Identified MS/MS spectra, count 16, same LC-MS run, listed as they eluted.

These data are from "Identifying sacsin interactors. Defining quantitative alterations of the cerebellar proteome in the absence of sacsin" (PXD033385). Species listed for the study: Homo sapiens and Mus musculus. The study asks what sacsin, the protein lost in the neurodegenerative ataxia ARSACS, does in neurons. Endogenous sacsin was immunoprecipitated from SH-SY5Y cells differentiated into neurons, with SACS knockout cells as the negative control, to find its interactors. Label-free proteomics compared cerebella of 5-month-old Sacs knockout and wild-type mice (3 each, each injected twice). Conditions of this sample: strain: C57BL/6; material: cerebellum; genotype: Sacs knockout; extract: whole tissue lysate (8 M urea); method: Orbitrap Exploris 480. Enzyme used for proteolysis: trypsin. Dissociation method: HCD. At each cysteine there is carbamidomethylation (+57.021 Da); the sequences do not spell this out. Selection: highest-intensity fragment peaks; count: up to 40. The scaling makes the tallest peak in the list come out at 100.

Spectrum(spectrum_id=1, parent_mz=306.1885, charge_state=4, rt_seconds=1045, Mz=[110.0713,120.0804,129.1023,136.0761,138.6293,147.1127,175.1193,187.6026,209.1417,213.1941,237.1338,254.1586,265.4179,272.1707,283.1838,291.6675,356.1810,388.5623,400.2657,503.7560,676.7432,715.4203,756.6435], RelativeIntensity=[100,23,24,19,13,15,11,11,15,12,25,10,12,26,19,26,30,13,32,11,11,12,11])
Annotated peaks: {"110.0713": "imm(H)", "129.1023": "y1-H2O", "147.1127": "y1", "187.6026": "b3^2+", "209.1417": "a2", "237.1338": "b2", "356.1810": "b3-H2O", "400.2657": "y3"}
Rank 1: HVHVHVLPRK, probability 0.90

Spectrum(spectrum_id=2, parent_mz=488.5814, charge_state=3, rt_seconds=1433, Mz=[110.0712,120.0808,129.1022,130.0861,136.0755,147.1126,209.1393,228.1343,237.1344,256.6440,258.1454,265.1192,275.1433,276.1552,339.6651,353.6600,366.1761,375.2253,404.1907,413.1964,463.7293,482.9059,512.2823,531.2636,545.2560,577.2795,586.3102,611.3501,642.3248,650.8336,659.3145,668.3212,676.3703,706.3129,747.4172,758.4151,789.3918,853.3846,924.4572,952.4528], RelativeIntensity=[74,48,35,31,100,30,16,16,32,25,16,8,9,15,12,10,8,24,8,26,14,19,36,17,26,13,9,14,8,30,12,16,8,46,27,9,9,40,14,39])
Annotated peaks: {"110.0712": "imm(H)", "120.0808": "imm(F)", "129.1022": "y1-H2O", "130.0861": "y1-NH3", "136.0755": "imm(Y)", "147.1126": "y1", "209.1393": "int(VH-CO)", "237.1344": "int(VH)", "256.6440": "y4^2+", "258.1454": "y2-H2O", "265.1192": "a2", "276.1552": "y2", "353.6600": "b5^2+", "366.1761": "int(HVE)", "375.2253": "y3", "482.9059": "precursor-NH3^3+", "512.2823": "y4", "545.2560": "b8^2+", "577.2795": "b4", "586.3102": "y9^2+", "611.3501": "y5", "642.3248": "y10-NH3^2+", "650.8336": "y10^2+", "659.3145": "b10^2+", "706.3129": "b5", "758.4151": "y6", "853.3846": "b6", "924.4572": "a7", "952.4528": "b7"}
Rank 1: YERQEFVHVEK, probability 0.99

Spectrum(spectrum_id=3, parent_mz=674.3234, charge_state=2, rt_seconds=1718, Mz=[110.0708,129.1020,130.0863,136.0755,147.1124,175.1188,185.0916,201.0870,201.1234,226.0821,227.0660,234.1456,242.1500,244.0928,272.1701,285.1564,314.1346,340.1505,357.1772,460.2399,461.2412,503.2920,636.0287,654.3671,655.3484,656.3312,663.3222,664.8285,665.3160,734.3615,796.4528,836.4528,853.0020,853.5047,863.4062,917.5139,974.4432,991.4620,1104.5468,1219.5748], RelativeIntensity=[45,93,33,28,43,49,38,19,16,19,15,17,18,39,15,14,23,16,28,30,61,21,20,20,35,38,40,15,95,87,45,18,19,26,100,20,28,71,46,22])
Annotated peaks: {"175.1188": "y1", "201.0870": "int(EA)", "226.0821": "b2-H2O", "227.0660": "b2-NH3", "242.1500": "int(LQ)", "244.0928": "b2", "340.1505": "b3-NH3", "357.1772": "b3", "503.2920": "y4", "663.3222": "y5", "665.3160": "precursor-H2O^2+", "734.3615": "y6", "863.4062": "y7", "974.4432": "y8-NH3", "991.4620": "y8", "1104.5468": "y9", "1219.5748": "y10"}
Rank 1: QDLQEACSQLR, probability 0.90

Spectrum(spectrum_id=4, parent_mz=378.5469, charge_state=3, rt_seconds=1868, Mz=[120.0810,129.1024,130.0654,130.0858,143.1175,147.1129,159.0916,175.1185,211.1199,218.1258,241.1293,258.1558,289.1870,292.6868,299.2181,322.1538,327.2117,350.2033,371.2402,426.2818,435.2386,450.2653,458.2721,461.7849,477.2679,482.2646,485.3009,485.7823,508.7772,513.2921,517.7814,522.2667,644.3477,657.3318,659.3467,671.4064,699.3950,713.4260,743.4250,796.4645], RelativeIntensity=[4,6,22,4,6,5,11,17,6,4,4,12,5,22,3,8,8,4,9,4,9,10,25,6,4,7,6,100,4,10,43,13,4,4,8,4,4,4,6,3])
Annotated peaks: {"143.1175": "a2", "159.0916": "imm(W)", "175.1185": "y1", "218.1258": "y3^2+", "258.1558": "y2-CH4SO", "299.2181": "a3", "322.1538": "y2", "327.2117": "b3", "350.2033": "b6^2+", "371.2402": "y3-CH4SO", "426.2818": "b4", "435.2386": "y3", "450.2653": "y7-CH4SO^2+", "458.2721": "y4-CH4SO", "482.2646": "y7^2+", "485.7823": "y8-CH4SO^2+", "508.7772": "y8-H2O^2+", "513.2921": "int(ARVW)", "517.7814": "y8^2+", "522.2667": "y4", "644.3477": "y5-CH4SO", "699.3950": "b6"}
Rank 1: VARVWSLM(+15.99)R, probability 0.99

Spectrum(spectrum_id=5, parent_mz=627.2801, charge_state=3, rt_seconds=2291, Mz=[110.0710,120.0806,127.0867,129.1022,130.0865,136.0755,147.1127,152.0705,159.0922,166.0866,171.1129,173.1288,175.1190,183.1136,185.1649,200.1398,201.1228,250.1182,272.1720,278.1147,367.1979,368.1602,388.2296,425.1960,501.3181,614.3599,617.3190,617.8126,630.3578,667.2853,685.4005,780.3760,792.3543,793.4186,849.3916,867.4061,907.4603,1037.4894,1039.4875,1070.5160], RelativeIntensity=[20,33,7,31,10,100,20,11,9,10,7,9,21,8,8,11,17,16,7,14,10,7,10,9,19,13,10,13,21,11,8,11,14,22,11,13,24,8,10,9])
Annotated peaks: {"136.0755": "imm(Y)", "175.1190": "y1", "250.1182": "a2", "278.1147": "b2", "388.2296": "y3", "501.3181": "y4", "630.3578": "y5", "793.4186": "y6", "907.4603": "y7", "1070.5160": "y8"}
Rank 1: NYM(+15.99)SNPSYNYEIVNR, probability 0.99

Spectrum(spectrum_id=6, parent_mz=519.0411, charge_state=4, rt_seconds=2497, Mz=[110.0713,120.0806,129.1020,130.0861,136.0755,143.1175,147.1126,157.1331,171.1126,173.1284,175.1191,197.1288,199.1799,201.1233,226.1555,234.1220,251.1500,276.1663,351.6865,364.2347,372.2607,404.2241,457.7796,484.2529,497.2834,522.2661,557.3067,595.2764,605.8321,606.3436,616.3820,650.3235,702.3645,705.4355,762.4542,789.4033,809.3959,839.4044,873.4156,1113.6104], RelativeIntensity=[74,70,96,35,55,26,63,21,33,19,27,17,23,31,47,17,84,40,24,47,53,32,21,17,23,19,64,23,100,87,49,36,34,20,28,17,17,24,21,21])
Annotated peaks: {"110.0713": "imm(H)", "120.0806": "imm(F)", "129.1020": "y1-H2O", "130.0861": "y1-NH3", "147.1126": "y1", "226.1555": "int(PK)", "251.1500": "b2", "364.2347": "b3", "372.2607": "y3", "404.2241": "y11^3+", "557.3067": "y10^2+", "605.8321": "y11^2+", "616.3820": "y5", "705.4355": "b6", "762.4542": "b7", "1113.6104": "y10"}
Rank 1: LHIIEVGTPPTGNQPFPKK, probability 0.99

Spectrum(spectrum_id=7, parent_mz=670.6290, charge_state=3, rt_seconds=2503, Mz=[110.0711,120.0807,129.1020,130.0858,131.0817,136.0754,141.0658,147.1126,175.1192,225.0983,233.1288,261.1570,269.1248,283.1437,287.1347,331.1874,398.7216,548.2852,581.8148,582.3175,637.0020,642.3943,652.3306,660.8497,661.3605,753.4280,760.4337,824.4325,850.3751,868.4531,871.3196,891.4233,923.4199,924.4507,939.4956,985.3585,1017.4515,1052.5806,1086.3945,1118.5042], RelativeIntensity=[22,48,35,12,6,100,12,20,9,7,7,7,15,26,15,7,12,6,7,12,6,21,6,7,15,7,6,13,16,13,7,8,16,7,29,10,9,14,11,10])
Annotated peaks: {"110.0711": "imm(H)", "120.0807": "imm(F)", "129.1020": "y1-H2O", "130.0858": "y1-NH3", "136.0754": "imm(Y)", "147.1126": "y1", "283.1437": "a2", "850.3751": "y15^2+", "1017.4515": "y9", "1118.5042": "y10"}
Rank 1: FYTDVEHTGATSEFYDK, probability 0.90

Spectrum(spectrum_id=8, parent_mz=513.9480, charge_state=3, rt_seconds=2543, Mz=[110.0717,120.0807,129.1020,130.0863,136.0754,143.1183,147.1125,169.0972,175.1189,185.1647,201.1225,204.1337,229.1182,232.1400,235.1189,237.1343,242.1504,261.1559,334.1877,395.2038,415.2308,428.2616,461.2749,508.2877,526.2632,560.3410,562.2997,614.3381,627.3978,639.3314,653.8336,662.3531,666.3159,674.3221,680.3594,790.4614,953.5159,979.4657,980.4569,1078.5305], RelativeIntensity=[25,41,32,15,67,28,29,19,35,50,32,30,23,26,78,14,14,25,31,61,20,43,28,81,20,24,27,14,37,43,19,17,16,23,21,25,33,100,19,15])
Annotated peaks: {"129.1020": "y1-H2O", "130.0863": "y1-NH3", "136.0754": "imm(Y)", "147.1125": "y1", "185.1647": "a2", "627.3978": "y5", "790.4614": "y6", "953.5159": "y7"}
Rank 1: VIGMSVYYPQVRK, probability 0.90

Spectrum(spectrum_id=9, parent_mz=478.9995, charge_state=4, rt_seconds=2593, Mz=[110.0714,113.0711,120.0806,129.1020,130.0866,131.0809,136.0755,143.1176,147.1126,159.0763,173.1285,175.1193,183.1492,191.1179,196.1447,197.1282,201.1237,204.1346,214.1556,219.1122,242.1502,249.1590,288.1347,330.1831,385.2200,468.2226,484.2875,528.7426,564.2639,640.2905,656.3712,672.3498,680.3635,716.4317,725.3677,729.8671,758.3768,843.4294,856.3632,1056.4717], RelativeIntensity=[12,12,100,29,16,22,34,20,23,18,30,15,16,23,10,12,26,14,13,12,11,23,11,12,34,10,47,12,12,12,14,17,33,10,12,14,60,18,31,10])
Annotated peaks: {"110.0714": "imm(H)", "120.0806": "imm(F)", "143.1176": "a2", "175.1193": "y1", "672.3498": "y11^2+", "729.8671": "y12^2+", "758.3768": "y13^2+", "843.4294": "y15^2+"}
Rank 1: IGGGLGDAADVQRHPFFR, probability 0.90

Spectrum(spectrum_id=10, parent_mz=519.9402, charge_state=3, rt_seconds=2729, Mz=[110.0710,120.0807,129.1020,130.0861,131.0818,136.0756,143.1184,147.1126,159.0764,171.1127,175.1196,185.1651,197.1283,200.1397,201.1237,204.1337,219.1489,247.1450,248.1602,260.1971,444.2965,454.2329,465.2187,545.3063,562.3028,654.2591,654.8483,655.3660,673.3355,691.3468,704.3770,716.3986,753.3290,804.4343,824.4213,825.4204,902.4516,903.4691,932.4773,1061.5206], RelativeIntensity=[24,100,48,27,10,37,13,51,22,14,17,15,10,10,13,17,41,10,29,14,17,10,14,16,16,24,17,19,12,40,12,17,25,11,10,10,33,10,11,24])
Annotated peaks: {"129.1020": "y1-H2O", "130.0861": "y1-NH3", "131.0818": "a2", "147.1126": "y1", "159.0764": "b2", "260.1971": "y2", "454.2329": "b5-H2O", "716.3986": "y6", "824.4213": "b9-H2O", "825.4204": "b9-H2O M+1", "902.4516": "y8"}
Rank 1: ASAELALGENNEVLK, probability 0.90

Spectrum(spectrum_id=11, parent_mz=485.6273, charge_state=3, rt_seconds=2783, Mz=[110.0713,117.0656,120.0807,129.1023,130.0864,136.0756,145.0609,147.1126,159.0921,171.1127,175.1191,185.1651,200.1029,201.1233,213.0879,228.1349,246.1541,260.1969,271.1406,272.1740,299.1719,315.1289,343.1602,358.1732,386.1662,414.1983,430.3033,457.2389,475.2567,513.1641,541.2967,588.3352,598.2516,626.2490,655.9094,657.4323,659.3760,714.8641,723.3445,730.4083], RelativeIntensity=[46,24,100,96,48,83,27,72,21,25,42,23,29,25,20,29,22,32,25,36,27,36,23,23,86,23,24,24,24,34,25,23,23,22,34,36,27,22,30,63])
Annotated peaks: {"117.0656": "a2", "129.1023": "y1-H2O", "130.0864": "y1-NH3", "145.0609": "b2", "147.1126": "y1", "260.1969": "y2", "299.1719": "int(NLA)", "430.3033": "y4", "655.9094": "y12^2+", "657.4323": "y6"}
Rank 1: GSSLRTPVNLAVLK, probability 0.90
Likely co-fragmented peptide: YSDM(+15.99)IVAAIQAEK, 3+, precursor 485.58. Ions: b4 513.1641, y5 588.3352, b5 626.2490, y6 659.3760, y7 730.4083

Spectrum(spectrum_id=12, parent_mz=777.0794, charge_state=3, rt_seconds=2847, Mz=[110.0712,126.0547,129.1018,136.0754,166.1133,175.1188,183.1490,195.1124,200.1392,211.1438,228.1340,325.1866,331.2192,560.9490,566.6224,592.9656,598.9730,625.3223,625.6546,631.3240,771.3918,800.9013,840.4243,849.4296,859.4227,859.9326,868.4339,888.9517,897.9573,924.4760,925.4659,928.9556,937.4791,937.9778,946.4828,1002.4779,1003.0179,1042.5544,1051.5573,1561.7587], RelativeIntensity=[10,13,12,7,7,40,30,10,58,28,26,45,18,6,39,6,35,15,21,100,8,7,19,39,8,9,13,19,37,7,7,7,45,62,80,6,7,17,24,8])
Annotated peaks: {"136.0754": "imm(Y)", "166.1133": "y2^2+", "175.1188": "y1", "183.1490": "int(LP-CO)", "195.1124": "int(PP)", "200.1392": "a2", "211.1438": "int(LP)", "228.1340": "b2", "325.1866": "b3", "331.2192": "y2", "800.9013": "y14^2+", "840.4243": "y15-H2O^2+", "849.4296": "y15^2+", "888.9517": "y16-H2O^2+", "897.9573": "y16^2+", "924.4760": "y7", "937.4791": "y17-H2O^2+", "937.9778": "y17-NH3^2+", "946.4828": "y17^2+", "1003.0179": "y18^2+", "1042.5544": "y19-H2O^2+", "1051.5573": "y19^2+"}
Rank 1: NLPLPPPPPPRGGDLMAYDRR, probability 0.90

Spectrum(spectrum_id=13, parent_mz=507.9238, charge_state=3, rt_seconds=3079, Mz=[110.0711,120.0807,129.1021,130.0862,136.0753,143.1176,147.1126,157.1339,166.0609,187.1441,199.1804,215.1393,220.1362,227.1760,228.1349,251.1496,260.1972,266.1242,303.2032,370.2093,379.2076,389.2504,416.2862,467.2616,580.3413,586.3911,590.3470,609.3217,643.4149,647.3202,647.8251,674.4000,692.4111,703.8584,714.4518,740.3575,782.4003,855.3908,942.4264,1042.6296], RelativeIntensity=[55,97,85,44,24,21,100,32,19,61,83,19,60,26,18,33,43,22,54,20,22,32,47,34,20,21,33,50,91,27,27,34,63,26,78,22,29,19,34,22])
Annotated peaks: {"120.0807": "imm(F)", "129.1021": "y1-H2O", "130.0862": "y1-NH3", "147.1126": "y1", "260.1972": "y2", "370.2093": "b4", "467.2616": "b5", "580.3413": "b6", "609.3217": "y5", "740.3575": "y6", "782.4003": "b8", "855.3908": "y7", "942.4264": "y8"}
Rank 1: SGKPPISDMFSDLK, probability 0.99
Likely co-fragmented peptide: LLIHQSLAGGIIGVK, 3+, precursor 506.98. Ions: b2 227.1760, y3 303.2032, y4 416.2862, y6 586.3911, y7 643.4149, b6 692.4111, y8 714.4518, y11 1042.6296

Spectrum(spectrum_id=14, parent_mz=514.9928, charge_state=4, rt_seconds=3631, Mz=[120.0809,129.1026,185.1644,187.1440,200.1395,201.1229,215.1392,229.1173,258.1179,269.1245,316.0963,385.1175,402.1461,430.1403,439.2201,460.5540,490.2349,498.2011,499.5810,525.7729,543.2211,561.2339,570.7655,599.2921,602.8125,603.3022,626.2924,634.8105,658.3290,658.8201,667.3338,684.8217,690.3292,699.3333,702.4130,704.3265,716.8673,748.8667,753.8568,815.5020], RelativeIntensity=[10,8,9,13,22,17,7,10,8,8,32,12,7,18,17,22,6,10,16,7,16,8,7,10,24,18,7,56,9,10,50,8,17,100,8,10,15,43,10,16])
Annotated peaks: {"120.0809": "imm(F)", "129.1026": "y1-H2O", "201.1229": "int(VE-CO)", "229.1173": "int(VE)", "316.0963": "b3-H2O", "430.1403": "b4-H2O", "499.5810": "y13^3+", "525.7729": "y9^2+", "543.2211": "b5-H2O", "561.2339": "b5", "599.2921": "y10^2+", "602.8125": "y11-CH4SO^2+", "626.2924": "y11-NH3^2+", "634.8105": "y11^2+", "667.3338": "y12-CH4SO^2+", "690.3292": "y12-H2O^2+", "699.3333": "y12^2+", "716.8673": "y13-CH4SO^2+", "748.8667": "y13^2+"}
Rank 1: EGM(+15.99)NIVEAM(+15.99)ERFGSRNGK, probability 0.90

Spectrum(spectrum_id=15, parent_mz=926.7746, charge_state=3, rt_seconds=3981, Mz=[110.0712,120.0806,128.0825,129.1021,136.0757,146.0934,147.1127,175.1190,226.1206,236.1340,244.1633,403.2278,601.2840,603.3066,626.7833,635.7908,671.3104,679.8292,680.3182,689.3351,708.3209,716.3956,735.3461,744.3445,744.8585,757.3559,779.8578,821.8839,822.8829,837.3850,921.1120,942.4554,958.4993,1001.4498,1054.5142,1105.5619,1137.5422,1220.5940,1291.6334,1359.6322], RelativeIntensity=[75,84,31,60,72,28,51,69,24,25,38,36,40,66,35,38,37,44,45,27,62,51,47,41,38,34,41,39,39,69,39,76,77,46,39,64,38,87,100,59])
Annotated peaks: {"110.0712": "imm(H)", "120.0806": "imm(F)", "175.1190": "y1", "403.2278": "y3", "601.2840": "b11^2+", "603.3066": "y5", "635.7908": "b12-H2O^2+", "671.3104": "b13-H2O^2+", "680.3182": "b13^2+", "716.3956": "y6", "735.3461": "b14-H2O^2+", "744.3445": "b14^2+", "779.8578": "b15^2+", "837.3850": "b16^2+", "921.1120": "precursor-NH3^3+", "958.4993": "y8", "1001.4498": "b9", "1054.5142": "y19^2+", "1105.5619": "y9", "1220.5940": "y10", "1291.6334": "y11", "1359.6322": "b13"}
Rank 1: EAHDAFRSSLSSAQADFNQLAELDR, probability 0.99

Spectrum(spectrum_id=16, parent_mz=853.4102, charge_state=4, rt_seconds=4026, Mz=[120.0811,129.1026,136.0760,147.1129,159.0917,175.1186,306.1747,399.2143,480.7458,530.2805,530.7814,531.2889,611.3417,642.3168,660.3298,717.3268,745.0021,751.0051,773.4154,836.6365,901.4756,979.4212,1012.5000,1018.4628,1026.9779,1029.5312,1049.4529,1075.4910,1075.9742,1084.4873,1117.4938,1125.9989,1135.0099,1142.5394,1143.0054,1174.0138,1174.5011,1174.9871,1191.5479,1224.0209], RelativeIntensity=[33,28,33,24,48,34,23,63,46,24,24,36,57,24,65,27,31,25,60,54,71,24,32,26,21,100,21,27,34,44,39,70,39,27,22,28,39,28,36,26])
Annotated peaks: {"136.0760": "imm(Y)", "175.1186": "y1", "531.2889": "y4", "642.3168": "y5-H2O", "660.3298": "y5", "773.4154": "y6", "901.4756": "y7", "1012.5000": "y8-NH3", "1018.4628": "b17-NH3^2+", "1026.9779": "b17^2+", "1029.5312": "y8", "1075.4910": "b18-H2O^2+", "1075.9742": "b18-NH3^2+", "1084.4873": "b18^2+", "1125.9989": "b19-H2O^2+", "1135.0099": "b19^2+", "1191.5479": "b20^2+"}
Rank 1: QLSDIEERHNHDLSSYQDTIQQLENELR, probability 0.90